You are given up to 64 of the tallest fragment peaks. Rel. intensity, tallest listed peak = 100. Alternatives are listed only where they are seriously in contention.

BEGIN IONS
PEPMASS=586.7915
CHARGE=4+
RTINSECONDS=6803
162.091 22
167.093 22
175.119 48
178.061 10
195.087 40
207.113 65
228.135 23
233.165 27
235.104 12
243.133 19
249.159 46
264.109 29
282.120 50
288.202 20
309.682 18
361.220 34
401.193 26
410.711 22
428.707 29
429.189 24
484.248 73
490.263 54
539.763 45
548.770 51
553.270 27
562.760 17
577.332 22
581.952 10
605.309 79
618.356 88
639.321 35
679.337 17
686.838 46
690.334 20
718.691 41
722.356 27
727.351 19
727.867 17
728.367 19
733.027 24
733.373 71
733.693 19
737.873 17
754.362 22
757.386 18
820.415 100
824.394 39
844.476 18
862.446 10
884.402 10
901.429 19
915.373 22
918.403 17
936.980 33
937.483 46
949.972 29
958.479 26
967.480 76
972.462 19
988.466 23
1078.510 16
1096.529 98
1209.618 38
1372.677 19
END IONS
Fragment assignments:
  175.119 y1 +R
  361.220 y3 +SV
  490.263 y4 +E
  618.356 y5 +K
  309.682 y5^2
  733.373 y6 +D
  820.415 y7 +S
  410.711 y7^2
  967.480 y8 +F
  484.248 y8^2
  1096.529 y9 +E
  548.770 y9^2
  1209.618 y10 +I
  605.309 y10^2
  1372.677 y11 +Y
  686.838 y11^2
  722.356 y12^2 +A
  824.394 y14^2 +GF
  936.980 y16^2 +PK
  718.691 y19^3 +SGH
  754.362 b7
  901.429 b8 +F
  972.462 b9 +A
  1078.510 y9-H2O
  539.763 y9-H2O^2
  679.337 b6-H2O
  884.402 b8-NH3
  167.093 internal GH-CO
  195.087 internal GH
  243.133 internal IE
  264.109 internal SGH-H2O
  282.120 internal SGH
  937.483 y16^2 isotope
Call: [+43.0058]-FSGHPKGFAYIEFSDKESVR
Assignment confidence: probable
PTMs: carbamylation on the N-terminus | Chemical formula: C107H154N28O32 | Precursor mass error: +3.6 ppm | Measured neutral mass: 2343.137 Da | Stretches of unproven order: S2-H4, P5-K6, S18-V19

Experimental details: The sample is from Homo sapiens. Digestion of the proteins employed trypsin. Fragmentation method: HCD.